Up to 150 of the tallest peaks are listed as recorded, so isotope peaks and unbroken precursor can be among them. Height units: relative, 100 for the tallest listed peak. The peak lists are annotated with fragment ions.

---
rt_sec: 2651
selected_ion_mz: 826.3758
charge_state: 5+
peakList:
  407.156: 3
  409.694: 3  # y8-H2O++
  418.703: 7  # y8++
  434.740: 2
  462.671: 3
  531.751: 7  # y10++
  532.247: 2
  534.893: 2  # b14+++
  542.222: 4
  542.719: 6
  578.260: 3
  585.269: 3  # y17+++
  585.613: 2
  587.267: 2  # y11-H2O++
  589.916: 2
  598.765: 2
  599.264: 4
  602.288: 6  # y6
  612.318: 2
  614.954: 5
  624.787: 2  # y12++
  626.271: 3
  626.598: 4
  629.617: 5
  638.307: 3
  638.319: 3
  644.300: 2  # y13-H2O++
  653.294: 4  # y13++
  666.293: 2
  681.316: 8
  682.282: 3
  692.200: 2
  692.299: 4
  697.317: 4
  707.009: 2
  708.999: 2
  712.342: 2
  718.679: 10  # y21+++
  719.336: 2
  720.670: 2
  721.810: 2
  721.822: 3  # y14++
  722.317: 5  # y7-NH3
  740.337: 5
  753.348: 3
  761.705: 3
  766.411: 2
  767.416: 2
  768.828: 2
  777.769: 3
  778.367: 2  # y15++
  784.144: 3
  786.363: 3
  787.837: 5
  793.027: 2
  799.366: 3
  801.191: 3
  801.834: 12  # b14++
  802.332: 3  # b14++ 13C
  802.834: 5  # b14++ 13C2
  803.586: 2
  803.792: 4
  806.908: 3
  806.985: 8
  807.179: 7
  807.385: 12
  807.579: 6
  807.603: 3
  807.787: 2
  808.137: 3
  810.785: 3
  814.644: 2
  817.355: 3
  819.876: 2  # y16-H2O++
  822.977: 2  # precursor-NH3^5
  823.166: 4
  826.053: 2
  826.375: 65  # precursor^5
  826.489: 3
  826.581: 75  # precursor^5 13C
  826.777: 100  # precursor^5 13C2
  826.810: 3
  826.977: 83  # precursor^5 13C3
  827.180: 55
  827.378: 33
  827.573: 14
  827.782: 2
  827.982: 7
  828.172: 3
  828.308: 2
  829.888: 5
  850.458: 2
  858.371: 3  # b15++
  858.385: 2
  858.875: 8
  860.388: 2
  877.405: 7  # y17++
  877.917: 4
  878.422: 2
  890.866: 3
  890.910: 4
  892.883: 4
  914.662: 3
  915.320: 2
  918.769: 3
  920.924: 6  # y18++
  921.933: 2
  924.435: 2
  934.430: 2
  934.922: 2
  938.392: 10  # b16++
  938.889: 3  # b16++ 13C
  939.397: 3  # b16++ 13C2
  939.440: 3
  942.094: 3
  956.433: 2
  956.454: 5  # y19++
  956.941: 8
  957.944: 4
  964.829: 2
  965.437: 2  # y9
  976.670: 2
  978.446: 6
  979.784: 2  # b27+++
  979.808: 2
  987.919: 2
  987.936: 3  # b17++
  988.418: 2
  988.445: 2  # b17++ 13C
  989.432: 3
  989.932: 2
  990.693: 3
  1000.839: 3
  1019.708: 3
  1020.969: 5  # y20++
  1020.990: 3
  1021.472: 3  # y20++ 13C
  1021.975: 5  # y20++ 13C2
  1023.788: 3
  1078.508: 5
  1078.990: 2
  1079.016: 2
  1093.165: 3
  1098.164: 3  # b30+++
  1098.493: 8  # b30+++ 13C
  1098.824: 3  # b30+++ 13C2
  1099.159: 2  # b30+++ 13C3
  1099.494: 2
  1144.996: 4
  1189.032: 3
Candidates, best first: {"RASGPPGNEHLY[+79.9663]ENLC[+57.0215]VLEASPTLHGGEPEPHEGPGSR": 0.50, "RAS[+79.9663]GPPGNEHLYENLC[+57.0215]VLEASPTLHGGEPEPHEGPGSR": 0.40}
The peaks do not settle the modification site.
Protein: Docking protein 3 (DOK3, Q7L591)
Location: 387-424
Protein's organism: Homo sapiens

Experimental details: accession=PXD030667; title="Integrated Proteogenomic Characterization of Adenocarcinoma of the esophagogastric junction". Species sampled: Homo sapiens. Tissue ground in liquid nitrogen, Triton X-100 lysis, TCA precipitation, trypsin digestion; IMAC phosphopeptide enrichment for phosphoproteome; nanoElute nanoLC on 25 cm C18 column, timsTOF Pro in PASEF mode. Proteins were digested with trypsin.